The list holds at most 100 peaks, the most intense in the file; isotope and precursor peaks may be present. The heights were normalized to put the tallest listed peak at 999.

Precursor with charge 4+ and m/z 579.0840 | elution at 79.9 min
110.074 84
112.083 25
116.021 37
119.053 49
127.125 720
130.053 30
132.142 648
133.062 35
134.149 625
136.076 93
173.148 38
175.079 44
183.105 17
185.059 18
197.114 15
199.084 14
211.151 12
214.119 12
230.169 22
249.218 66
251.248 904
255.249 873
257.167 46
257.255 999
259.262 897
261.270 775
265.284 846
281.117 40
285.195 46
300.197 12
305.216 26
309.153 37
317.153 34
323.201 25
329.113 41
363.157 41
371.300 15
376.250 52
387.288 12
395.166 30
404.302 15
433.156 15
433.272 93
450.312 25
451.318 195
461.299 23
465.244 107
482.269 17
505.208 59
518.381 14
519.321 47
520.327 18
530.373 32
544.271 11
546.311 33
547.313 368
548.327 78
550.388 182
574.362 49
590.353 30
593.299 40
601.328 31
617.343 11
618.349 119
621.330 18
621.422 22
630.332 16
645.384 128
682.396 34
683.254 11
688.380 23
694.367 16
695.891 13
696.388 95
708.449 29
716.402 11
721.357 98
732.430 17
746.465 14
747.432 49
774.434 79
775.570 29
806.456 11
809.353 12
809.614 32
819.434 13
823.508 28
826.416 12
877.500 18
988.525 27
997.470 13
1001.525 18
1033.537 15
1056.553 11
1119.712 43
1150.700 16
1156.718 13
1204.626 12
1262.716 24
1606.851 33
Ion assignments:
127.13	reporter ion
132.14	reporter ion
134.15	reporter ion
376.25	b1+
433.27	b2+
451.32	y1+
519.32	a3+
520.33	a3+ 13C
547.31	b3+
550.39	y2+
590.35	a4+
601.33	b4-NH3+
618.35	b4+
621.42	y3+
696.39	b8++
708.45	y4+
806.46	y5-NH3+
Potential peptides:
1. [TMTpro]-AGNAPK[TMTpro]DEVDSAVK[TMTpro] (prob. 90%)
Intensity explained: 30%
Protein match: Tryptophan--tRNA ligase, cytoplasmic (Wars1, A0A8C2MNR7)
Residues: 32-45
Protein's organism: Cricetulus griseus
Neutral mass: 2312.307 Da
Order not shown by the fragments: P5-E8, V9-D10

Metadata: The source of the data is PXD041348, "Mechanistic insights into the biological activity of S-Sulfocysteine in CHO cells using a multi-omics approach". The material is from Cricetulus griseus. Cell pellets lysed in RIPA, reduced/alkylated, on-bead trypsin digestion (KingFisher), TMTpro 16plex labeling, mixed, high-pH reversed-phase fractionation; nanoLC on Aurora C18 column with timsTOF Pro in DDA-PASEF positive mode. Sample details: run type: fraction series; strain: CHO-K1 GS; material: cells; extract: tryptic peptides, high pH reversed-phase fraction; fraction: fraction 2. The protein sample was treated with trypsin for digestion. These spectra were measured on timsTOF Pro.